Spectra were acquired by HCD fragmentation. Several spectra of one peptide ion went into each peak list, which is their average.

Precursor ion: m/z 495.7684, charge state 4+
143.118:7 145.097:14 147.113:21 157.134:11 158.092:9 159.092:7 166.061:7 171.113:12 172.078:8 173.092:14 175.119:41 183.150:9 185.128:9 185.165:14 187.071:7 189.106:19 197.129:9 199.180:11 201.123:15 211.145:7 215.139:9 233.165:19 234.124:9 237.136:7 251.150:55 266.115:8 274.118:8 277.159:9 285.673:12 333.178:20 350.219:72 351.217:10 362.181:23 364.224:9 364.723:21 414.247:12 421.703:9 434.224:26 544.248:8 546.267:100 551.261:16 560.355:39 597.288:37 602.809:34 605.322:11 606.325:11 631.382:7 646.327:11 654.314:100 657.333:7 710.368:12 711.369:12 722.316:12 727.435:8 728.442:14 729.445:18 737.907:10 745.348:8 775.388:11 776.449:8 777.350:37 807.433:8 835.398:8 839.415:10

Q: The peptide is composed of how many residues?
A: Residue count: 18.

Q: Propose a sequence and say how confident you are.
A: LHVPLICITGRPESSMAR (99%)

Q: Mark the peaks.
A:
| m/z | ion |
|---|---|
| 158.09 | y1-NH3+ |
| 175.12 | y1+ |
| 183.15 | internal PL-CO |
| 197.13 | internal VP |
| 211.15 | internal PL |
| 215.14 | internal IT |
| 237.14 | internal HV |
| 251.15 | b2+ |
| 350.22 | b3+ |
| 351.22 | b3+ isotope |
| 546.27 | y10++ |
| 551.26 | y5+ |
| 560.36 | b5+ |
| 602.81 | y11++ |
| 654.31 | y12++ |
| 776.45 | b7+ |
| 777.35 | y7+ |

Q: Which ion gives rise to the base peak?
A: The ion at m/z 546.267 is y10++, corresponding to the last 10 residues (TGRPESSMAR), charge 2+.

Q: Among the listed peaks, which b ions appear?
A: b2, b3, b5 and b7.

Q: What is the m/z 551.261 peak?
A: m/z 551.261 = y5+; the last 5 residues (SSMAR), charge 1+.